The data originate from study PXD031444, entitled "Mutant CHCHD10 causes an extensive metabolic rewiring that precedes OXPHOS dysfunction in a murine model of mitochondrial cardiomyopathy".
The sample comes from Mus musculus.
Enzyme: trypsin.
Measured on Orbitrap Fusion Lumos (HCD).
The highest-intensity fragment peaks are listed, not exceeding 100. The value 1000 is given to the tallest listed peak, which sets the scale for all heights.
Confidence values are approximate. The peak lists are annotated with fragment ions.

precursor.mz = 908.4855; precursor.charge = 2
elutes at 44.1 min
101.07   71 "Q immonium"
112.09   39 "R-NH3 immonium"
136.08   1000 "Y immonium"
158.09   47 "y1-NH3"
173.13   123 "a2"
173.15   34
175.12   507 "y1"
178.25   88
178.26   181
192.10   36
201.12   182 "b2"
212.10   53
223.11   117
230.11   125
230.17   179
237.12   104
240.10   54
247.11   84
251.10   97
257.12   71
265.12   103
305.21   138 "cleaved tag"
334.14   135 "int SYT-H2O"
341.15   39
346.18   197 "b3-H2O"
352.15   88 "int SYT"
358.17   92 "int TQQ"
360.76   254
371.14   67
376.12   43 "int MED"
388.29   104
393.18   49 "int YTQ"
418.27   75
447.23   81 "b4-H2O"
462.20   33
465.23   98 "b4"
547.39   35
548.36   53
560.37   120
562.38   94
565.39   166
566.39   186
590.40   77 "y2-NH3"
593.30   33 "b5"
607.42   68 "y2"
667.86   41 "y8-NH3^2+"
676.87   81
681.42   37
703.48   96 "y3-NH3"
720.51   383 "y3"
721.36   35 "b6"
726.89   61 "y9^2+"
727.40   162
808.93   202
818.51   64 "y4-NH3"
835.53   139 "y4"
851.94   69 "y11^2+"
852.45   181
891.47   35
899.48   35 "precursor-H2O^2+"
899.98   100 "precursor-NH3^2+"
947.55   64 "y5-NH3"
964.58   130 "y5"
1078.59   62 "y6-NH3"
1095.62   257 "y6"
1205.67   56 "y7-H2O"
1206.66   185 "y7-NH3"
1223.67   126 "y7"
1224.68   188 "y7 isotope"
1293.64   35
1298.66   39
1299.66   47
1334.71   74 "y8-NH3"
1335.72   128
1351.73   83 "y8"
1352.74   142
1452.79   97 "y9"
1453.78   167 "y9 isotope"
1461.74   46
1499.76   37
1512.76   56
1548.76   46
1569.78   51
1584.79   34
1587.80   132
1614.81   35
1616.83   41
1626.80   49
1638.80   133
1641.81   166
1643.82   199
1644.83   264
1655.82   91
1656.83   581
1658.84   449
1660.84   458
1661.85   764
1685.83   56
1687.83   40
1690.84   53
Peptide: LSYTQQMEDLK(+304.21)R, confident
Formula: C72[13C]7H131N19[15N]2O25S; Theoretical neutral mass: 1814.9521 Da; Mass error: +2.4 ppm; Explained intensity: 43%; Protein: Myosin-6 (Myh6, Q02566); Order taken from the database: none